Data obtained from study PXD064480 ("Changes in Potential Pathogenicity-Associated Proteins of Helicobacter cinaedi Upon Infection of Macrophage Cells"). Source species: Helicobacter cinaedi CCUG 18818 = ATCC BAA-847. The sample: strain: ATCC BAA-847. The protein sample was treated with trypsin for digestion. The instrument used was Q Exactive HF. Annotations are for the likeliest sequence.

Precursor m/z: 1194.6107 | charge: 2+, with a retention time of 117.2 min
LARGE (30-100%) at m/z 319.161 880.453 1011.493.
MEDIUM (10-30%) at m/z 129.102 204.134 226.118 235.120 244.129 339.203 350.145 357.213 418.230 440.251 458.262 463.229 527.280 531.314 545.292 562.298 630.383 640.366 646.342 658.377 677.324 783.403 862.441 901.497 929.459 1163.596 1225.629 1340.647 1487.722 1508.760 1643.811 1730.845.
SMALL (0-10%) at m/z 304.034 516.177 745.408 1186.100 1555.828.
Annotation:
| m/z | ion |
|---|---|
| 129.102 | y1-H2O |
| 204.134 | y2 |
| 226.118 | b2-H2O |
| 235.120 | int PH |
| 244.129 | b2 |
| 319.161 | y3 |
| 339.203 | b3-H2O |
| 350.145 | int PHD |
| 357.213 | b3 |
| 418.230 | y4 |
| 440.251 | b4-H2O |
| 458.262 | b4 |
| 463.229 | int PHDL |
| 527.280 | b5-H2O |
| 531.314 | y5 |
| 545.292 | b5 |
| 562.298 | int PHDLV |
| 630.383 | a6 |
| 640.366 | b6-H2O |
| 646.342 | y6 |
| 658.377 | b6 |
| 677.324 | int PHDLVN[Deamidated] |
| 745.408 | b7 |
| 783.403 | y7 |
| 862.441 | y8-H2O |
| 880.453 | y8 |
| 901.497 | b9 |
| 929.459 | b17^2+ |
| 1011.493 | y9 |
| 1163.596 | b11 |
| 1186.100 | precursor-NH3^2+ |
| 1225.629 | y11 |
| 1340.647 | y12 |
| 1487.722 | y13 |
| 1508.760 | b14 |
| 1643.811 | y15 |
| 1730.845 | y16 |
Candidate sequences:
1) DKLTSLSGVFDTIMPHDLVN[Deamidated]GK | firm
PTMs: deamidation on N20; Molecular formula: C105H170N26O35S; Calculated monoisotopic mass: 2387.2043 Da; Intensity explained: 96%; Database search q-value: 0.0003; From protein: Multifunctional fusion protein (rpoB, A0ABN0B7Z4); Location: 490-511; Protein's organism: Helicobacter cinaedi; Residues whose order the peaks leave open: D1-K2, G8-V9, T12-I13, G21-K22